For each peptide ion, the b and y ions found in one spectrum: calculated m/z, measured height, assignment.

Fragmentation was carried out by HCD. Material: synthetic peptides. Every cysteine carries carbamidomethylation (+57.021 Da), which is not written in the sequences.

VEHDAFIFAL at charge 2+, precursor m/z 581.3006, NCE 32
132.102 430 y1
203.139 579 y2
350.207 60 y3
366.177 60 b3
406.701 20 b7^2
481.204 110 b4
552.241 290 b5
699.310 969 b6
812.394 999 b7
959.462 340 b8
1030.499 80 b9

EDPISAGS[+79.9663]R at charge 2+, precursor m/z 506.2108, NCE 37
175.119 999 y1
245.077 579 b2
342.130 220 b3
470.176 90 y4
557.208 749 y5

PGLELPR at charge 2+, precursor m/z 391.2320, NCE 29
155.081 280 b2
175.119 50 y1
268.166 60 b3
272.172 90 y2
385.256 170 y3
397.208 40 b4
514.298 250 y4
627.382 240 y5
684.404 999 y6

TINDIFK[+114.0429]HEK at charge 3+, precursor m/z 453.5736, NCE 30
147.113 260 y1
215.139 230 b2
276.155 110 y2
401.714 110 y5^2
413.214 310 y3
458.256 250 y6^2
515.769 380 y7^2
572.791 999 y8^2
629.333 210 y9^2
655.352 320 y4
802.421 829 y5
915.505 200 y6
1030.532 100 y7

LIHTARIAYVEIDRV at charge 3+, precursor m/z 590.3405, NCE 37
118.086 50 y1
227.175 50 b2
274.187 340 y2
346.714 40 b6^2
364.234 120 b3
389.214 60 y3
438.774 40 b8^2
502.298 210 y4
617.351 40 y10^2
631.341 340 y5
652.870 230 y11^2
703.394 999 y12^2
730.409 150 y6
771.923 799 y13^2
828.465 90 y14^2
893.473 110 y7
964.510 90 y8
1039.605 30 b9
1077.594 70 y9

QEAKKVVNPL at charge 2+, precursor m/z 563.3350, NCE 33
229.155 999 y2
258.108 40 b2
329.146 20 b3
343.198 70 y3
457.241 10 b4
497.788 20 b9^2
585.336 20 b5
669.429 20 y6
684.404 30 b6
783.472 50 b7
797.524 20 y7
868.561 60 y8
897.515 80 b8

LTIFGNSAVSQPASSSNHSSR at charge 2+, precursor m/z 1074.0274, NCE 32
175.119 60 y1
215.139 100 b2
262.151 40 y2
328.223 20 b3
349.183 90 y3
475.292 10 b4
486.242 80 y4
515.239 20 y10^2
600.285 30 y5
646.356 30 b6
687.317 60 y6
733.388 30 b7
774.349 100 y7
804.425 30 b8
836.885 20 y17^2
861.381 130 y8
903.493 20 b9
910.420 50 y18^2
932.418 50 y9
966.962 10 y19^2
1017.485 10 y20^2
1029.471 999 y10
1157.529 160 y11
1244.561 539 y12
1343.630 190 y13
1414.667 130 y14
1501.699 110 y15
1615.742 50 y16
1672.763 100 y17
1819.832 50 y18

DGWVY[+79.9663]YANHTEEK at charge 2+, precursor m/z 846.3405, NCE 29
147.113 110 y1
173.056 20 b2
276.155 150 y2
359.135 989 b3
405.198 50 y3
458.203 210 b4
496.228 20 y8^2
506.246 190 y4
617.742 180 y9^2
643.305 190 y5
667.277 619 y10^2
701.233 170 b5
757.348 230 y6
760.316 260 y11^2
788.827 200 y12^2
828.385 340 y7
864.296 50 b6
935.333 40 b7
991.448 619 y8
1186.435 50 b9
1234.478 999 y9
1287.483 30 b10
1333.546 380 y10
1416.526 80 b11
1545.568 60 b12